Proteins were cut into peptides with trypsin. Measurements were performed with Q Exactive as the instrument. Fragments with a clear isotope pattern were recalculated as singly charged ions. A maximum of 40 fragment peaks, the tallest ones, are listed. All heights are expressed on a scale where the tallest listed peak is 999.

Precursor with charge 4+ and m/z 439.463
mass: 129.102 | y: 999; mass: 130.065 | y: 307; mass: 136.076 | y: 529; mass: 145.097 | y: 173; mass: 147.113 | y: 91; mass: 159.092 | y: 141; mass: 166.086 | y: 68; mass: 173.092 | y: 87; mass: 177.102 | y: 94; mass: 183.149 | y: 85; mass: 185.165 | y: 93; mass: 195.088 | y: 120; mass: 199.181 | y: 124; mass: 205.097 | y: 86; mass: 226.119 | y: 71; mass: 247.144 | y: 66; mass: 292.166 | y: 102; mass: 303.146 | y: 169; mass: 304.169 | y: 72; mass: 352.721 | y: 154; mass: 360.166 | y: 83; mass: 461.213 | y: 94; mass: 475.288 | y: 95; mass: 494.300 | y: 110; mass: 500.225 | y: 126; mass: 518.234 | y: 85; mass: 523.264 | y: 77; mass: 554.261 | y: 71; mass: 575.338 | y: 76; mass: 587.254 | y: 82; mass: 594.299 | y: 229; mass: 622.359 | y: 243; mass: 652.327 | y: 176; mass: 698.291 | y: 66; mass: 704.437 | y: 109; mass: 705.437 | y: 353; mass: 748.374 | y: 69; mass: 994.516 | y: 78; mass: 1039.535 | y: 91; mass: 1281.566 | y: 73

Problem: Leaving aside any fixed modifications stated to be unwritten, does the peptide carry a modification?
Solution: None to report.

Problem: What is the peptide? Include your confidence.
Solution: YKFDKPGWQSGTGHF
Confidence in the match: 0.99
Other contenders: none found

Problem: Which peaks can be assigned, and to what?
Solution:
* 166.09 = y1+
* 303.15 = y2+
* 360.17 = y3+
* 461.21 = y4+
* 518.23 = y5+
* 292.17 = b2+
* 554.26 = b4+
* 500.23 = y5-H2O+
* 587.25 = y6-H2O+
* 136.08 = immonium Y
* 159.09 = immonium W